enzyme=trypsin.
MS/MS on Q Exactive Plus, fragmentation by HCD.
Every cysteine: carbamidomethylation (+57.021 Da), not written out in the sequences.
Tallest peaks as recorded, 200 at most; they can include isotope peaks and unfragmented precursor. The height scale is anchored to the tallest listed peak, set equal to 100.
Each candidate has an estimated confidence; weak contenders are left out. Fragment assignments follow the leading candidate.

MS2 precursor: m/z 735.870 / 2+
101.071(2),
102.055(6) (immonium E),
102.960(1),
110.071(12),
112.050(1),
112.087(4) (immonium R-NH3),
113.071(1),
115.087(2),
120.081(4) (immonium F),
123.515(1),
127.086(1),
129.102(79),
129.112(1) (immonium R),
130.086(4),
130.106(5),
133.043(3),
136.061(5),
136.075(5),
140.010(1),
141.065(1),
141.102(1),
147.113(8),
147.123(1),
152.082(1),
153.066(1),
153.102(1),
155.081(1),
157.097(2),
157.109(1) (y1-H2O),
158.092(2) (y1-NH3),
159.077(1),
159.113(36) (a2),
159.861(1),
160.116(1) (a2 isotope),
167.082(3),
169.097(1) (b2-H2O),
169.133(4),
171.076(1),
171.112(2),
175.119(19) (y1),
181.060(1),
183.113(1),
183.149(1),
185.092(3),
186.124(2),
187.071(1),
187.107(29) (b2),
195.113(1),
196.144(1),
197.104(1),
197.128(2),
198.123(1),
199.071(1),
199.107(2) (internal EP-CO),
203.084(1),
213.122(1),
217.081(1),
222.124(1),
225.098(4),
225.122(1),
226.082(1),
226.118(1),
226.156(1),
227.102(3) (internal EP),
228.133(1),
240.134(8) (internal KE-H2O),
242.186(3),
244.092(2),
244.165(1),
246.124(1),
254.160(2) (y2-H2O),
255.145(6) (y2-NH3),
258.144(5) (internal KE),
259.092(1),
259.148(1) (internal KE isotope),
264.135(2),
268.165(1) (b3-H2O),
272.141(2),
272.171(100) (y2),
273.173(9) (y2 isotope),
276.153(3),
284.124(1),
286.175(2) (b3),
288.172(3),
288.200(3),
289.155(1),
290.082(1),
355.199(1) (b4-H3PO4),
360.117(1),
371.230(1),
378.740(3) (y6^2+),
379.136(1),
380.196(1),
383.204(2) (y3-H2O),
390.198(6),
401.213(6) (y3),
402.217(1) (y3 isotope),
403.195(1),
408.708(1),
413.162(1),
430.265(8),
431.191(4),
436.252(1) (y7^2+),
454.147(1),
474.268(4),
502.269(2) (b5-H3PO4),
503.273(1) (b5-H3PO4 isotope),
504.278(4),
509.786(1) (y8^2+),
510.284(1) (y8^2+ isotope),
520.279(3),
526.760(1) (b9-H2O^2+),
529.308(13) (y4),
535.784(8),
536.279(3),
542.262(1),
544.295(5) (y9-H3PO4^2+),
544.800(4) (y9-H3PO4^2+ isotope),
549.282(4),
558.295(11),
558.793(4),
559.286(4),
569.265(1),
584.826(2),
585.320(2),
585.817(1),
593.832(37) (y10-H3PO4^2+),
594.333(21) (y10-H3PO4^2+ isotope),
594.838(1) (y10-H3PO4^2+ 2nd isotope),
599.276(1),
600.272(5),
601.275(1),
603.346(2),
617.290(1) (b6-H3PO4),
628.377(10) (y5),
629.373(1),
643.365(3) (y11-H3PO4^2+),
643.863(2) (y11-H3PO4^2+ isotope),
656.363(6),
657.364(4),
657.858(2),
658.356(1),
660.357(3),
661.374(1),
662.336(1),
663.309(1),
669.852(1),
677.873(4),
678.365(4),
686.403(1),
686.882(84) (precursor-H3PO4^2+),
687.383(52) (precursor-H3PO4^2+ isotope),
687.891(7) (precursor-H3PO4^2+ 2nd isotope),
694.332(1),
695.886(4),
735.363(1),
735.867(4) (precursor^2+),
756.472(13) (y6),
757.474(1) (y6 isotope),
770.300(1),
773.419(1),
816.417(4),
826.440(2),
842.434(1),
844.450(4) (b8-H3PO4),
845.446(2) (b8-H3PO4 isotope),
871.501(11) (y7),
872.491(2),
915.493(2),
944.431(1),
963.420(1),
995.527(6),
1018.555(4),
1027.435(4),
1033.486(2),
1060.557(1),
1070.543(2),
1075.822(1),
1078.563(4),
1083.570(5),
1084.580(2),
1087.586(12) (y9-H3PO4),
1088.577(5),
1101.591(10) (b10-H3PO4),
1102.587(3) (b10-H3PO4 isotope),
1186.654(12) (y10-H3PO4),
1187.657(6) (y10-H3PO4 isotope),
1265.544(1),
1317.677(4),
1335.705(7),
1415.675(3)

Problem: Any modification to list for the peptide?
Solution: Yes, as follows: phosphorylation on S4.

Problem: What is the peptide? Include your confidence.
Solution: SVVS[+79.9663]FDKVKEPR
ID confidence: confident, 99%

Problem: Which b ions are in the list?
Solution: b2 and b3.